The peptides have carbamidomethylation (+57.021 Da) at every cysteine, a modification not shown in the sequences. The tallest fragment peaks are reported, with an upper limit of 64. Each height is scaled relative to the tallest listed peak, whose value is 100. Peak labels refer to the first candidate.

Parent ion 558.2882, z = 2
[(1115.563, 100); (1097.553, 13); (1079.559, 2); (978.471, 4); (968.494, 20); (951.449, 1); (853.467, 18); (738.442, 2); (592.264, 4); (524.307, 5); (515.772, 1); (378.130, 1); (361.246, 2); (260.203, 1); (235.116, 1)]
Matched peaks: 361.246 y3, 524.307 y4, 738.442 y5, 853.467 y6, 968.494 y7, 378.130 b3, 592.264 b4, 951.449 b7-H2O, 1115.563 precursor
Proposed sequence: FDDK(+86.04)YTLK
Conf.: 0.90
Also possible: none close
Modifications: hydroxyisobutyrylation on K4; Formula: C52H78N10O17; Monoisotopic mass: 1114.5546 Da; Precursor mass error: +6.5 ppm; Intensity explained: 88%; Cleavages seen: 5 of 7; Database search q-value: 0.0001; Protein's organism: Mus musculus; Neutral mass: 1114.562 Da; Order taken from the database: T6-K8

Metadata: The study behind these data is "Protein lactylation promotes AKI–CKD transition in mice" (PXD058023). In terms of species, the sample is from Mus musculus. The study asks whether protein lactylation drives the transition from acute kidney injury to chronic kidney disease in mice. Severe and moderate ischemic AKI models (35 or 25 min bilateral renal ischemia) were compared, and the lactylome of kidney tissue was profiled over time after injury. Experimental condition: material: kidney. Digestion: trypsin. Data acquired on timsTOF Pro. Multiply charged fragments may be listed at their singly charged m/z, since the data were charge-deconvoluted.